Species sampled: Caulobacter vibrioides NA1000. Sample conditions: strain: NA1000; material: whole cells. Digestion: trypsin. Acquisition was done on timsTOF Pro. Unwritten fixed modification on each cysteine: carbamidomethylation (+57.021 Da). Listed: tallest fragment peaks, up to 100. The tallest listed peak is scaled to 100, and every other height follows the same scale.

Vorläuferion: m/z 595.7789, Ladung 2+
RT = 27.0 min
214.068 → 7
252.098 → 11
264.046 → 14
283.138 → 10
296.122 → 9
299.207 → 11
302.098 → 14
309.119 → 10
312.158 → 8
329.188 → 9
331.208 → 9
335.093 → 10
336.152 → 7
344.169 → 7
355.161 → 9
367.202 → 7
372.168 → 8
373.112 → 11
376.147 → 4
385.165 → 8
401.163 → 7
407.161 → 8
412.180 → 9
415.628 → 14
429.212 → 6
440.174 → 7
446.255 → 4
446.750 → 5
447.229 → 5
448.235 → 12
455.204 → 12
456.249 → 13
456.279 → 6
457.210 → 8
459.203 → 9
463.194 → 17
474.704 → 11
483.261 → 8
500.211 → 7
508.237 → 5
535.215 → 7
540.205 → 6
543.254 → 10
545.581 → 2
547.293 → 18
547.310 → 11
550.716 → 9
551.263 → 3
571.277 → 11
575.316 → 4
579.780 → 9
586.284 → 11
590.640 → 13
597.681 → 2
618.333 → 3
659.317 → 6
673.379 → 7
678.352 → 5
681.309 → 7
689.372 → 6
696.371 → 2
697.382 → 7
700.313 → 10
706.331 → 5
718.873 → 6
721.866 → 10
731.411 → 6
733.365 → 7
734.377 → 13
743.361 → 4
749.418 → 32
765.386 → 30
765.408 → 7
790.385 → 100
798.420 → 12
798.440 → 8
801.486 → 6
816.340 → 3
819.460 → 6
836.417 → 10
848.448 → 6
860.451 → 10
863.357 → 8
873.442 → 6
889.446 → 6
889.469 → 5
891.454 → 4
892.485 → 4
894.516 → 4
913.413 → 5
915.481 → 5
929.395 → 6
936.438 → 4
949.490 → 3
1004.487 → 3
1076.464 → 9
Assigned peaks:
448.24 y3+ +LCR
547.31 y4+ +V
733.37 y6+ +GE
790.39 y7+ +G
889.45 y8+ +V
1004.49 y9+ +N[Deamidated]
302.10 b3+ +DAN[Deamidated]
401.16 b4+ +V
659.32 y5-NH3+
440.17 b5-H2O+
Ranked matches:
- DAN[Deamidated]VGGEVLCR, confident, 98%
Mods: deamidation on N3
Error: +2.9 ppm
Share of listed intensity explained: 20%
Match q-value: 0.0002
Protein: Small ribosomal subunit protein uS8 (rpsH, B8H4E8)
Precursor neutral mass: 1189.543 Da
Order not shown by the fragments: D1-A2, G6-E7, L9-R11